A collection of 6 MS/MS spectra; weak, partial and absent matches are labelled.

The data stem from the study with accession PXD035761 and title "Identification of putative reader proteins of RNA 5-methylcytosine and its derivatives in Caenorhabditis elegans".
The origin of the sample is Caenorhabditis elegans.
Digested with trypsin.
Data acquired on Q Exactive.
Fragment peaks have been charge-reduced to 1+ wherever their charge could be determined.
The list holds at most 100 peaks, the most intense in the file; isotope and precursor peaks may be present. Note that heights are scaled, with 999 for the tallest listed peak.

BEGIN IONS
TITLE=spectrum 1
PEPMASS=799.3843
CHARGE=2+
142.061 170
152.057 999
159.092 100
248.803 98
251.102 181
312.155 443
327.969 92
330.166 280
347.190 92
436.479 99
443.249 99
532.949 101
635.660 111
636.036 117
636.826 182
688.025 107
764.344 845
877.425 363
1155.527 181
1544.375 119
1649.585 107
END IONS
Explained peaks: b3-H2O (312.155), b3 (330.166), y3 (347.190), b4 (443.249), y8 (764.344), y9 (877.425), y11 (1155.527)
Best candidate: DTLLDYIGSASDAEK
Reliability: 90%
PTMs: none
Molecular formula: C68H108N16O28
Calculated monoisotopic mass: 1596.7519 Da
Neutral mass: 1596.754 Da

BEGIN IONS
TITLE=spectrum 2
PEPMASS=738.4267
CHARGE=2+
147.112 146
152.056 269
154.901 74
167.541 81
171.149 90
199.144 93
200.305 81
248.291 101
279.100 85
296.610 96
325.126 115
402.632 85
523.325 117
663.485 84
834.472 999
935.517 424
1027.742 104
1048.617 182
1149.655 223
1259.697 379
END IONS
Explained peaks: y1 (147.112), a2 (171.149), b2 (199.144), b5-H2O (523.325), y8 (834.472), y9 (935.517), y10 (1048.617), y11 (1149.655), y12-H2O (1259.697)
Best candidate: VVQTLTPLGGSLYK
Reliability: 90%
PTMs: none
Molecular formula: C68H114N16O20
Calculated monoisotopic mass: 1474.8395 Da
Neutral mass: 1474.839 Da

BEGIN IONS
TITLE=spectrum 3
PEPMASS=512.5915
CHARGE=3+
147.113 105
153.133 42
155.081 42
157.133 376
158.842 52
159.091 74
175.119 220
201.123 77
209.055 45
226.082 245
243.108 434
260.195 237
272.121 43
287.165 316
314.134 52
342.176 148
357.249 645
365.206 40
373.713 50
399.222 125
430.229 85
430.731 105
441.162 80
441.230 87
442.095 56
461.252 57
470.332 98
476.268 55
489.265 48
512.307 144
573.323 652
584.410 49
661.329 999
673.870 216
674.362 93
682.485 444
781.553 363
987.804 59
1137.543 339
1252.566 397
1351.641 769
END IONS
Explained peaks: a2 (157.133), immonium W (159.091), y1 (175.119), b4 (399.222), y6++ (430.229), y8 (1137.543), y9 (1252.566), y10 (1351.641)
Best candidate: ALVDYDEWNRVR
Reliability: 90%
PTMs: none
Molecular formula: C68H102N20O21
Calculated monoisotopic mass: 1534.7528 Da
Neutral mass: 1534.753 Da

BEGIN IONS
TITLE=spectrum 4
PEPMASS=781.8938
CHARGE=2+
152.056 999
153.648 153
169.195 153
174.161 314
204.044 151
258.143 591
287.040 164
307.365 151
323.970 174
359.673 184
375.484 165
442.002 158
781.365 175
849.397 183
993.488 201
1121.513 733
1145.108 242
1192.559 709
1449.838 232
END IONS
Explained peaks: b3 (258.143), y7 (849.397), y10 (1121.513), y11 (1192.559)
Best candidate: SGLLAGQSPDFSEVR
Reliability: 90%
PTMs: none
Molecular formula: C67H107N19O24
Calculated monoisotopic mass: 1561.7736 Da
Neutral mass: 1561.773 Da

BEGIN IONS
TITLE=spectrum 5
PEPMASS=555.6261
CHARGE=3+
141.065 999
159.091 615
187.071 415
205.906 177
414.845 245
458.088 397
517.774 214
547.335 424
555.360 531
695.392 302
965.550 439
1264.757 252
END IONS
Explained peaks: b2 (187.071), y4 (547.335), y8 (965.550)
Best candidate: ADDDGLITAVFPFRK
Reliability: 60%
Neutral mass: 1663.856 Da

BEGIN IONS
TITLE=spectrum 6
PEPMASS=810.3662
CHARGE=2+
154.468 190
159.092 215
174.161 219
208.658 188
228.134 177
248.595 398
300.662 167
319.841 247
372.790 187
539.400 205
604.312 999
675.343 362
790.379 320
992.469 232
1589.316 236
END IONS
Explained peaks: y6 (604.312), y7 (675.343), y8 (790.379)
Best candidate: MGLSFMYDAPAGMTK
Reliability: 60%
Neutral mass: 1618.718 Da